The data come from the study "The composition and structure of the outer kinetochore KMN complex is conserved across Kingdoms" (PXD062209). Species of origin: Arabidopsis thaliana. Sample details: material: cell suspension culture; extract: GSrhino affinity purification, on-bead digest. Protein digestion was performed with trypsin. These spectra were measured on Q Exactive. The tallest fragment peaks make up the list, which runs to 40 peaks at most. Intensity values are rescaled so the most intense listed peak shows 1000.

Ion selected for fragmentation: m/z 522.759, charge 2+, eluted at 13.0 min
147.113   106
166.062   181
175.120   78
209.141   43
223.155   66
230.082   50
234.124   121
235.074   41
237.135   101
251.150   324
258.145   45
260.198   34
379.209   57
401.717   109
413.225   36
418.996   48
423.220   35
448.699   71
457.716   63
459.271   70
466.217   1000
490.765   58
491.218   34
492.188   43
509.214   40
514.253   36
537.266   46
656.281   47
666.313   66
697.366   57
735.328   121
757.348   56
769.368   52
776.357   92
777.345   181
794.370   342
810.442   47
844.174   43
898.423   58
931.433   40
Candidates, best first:
1. IHQENFEK | very high, 99%
Mods: none
Elemental formula: C46H69N13O15
Monoisotopic mass: 1043.5036 Da
Share of listed intensity explained: 61%
Cleavages seen: 7 of 7
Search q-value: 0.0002
Observed mass: 1043.503 Da
Order taken from the database: none
Labelled peaks:
147.113  y1
423.220  y3
537.266  y4
666.313  y5
794.370  y6
931.433  y7
466.217  y7++
251.150  b2
379.209  b3
769.368  b6
258.145  y2-H2O
776.357  y6-H2O
777.345  y6-NH3
223.155  a2
514.253  p-NH3++
509.214  int(HQEN)